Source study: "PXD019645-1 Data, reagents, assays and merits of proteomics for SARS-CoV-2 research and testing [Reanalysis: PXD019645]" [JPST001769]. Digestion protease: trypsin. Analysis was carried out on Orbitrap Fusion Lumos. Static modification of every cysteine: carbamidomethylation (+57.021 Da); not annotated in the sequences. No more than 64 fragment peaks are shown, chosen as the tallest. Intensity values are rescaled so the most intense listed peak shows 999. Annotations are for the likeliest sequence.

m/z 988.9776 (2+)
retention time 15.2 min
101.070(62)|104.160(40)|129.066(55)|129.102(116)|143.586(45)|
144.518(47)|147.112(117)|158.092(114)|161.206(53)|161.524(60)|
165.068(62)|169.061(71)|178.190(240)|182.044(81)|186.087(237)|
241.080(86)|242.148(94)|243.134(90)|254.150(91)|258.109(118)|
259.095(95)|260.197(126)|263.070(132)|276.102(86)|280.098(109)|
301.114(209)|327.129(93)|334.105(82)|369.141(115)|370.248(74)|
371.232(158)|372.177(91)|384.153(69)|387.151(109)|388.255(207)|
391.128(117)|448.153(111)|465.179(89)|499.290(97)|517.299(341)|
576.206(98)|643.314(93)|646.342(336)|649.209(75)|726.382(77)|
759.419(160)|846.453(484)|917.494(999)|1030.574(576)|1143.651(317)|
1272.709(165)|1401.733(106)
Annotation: y1 147.11, y2 260.20, y3 388.26, y4 517.30, y5 646.34, y6 759.42, y7 846.45, y8 917.49, y9 1030.57, y10 1143.65, y11 1272.71, y12 1401.73, b2 186.09, b3 301.11, b4 448.15, b5 576.21, y1-18 129.10, y3-17 371.23, y4-18 499.29, b2-17 169.06, b4-64 384.15, a2 158.09, internal QL 242.15, internal EL 243.13, internal QE 258.11, internal DM[+15.9949] 263.07, internal M[+15.9949]Q 276.10, internal ADM[+15.9949] 334.11, internal QEE-18 369.14, internal EEL 372.18, internal QEE 387.15, internal DM[+15.9949]Q 391.13, imm Q 101.07
Match: NADM[+15.9949]QEELIASLEEQLK [confident, 99%]
Molecular formula: C82H137N21O33S; Mass error: -0.1 ppm; Intensity explained: 80%; Precursor neutral mass: 1975.941 Da; Residues the ladder does not order: N1-A2